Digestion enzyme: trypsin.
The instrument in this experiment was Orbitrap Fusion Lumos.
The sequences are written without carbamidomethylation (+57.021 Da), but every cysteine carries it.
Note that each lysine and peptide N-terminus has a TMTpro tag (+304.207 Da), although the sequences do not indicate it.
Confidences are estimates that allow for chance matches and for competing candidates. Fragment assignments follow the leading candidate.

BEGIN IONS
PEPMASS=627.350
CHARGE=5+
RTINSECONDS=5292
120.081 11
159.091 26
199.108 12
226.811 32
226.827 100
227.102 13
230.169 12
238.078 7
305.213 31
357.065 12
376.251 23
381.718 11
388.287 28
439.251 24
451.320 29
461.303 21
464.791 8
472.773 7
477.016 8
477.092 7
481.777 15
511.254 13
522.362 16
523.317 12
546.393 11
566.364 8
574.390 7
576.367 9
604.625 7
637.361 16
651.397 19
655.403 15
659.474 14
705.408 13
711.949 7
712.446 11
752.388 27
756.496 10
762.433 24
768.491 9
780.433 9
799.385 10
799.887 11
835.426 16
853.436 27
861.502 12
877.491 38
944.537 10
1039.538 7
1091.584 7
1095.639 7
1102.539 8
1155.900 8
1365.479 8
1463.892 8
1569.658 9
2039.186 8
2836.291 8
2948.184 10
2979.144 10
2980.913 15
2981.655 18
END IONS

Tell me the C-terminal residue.
Residue: lysine (K).

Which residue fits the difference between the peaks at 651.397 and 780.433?
A difference of 129.036 is observed; it matches glutamate (E), residue mass 129.043.

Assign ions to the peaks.
451.320: y1+ +K, 522.362: y2+ +A, 651.397: y3+ +E, 780.433: y4+ +E, 877.491: y5+ +P, 439.251: y5++, 655.403: y6++ +K, 711.949: y7++ +L, 768.491: y8++ +L, 376.251: b1+ +A, 523.317: b2+ +F, 637.361: b3+ +N, 752.388: b4+ +D, 853.436: b5+ +T, 762.433: y4-H2O+, 381.718: y4-H2O++, 835.426: b5-H2O+, 659.474: internal LLK, 120.081: immonium F, 159.091: immonium W, 305.213: intact tag, 712.446: y7++ isotope

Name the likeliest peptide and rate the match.
AFNDTWMIENALLKPEEAK
Chance of being right: 0.99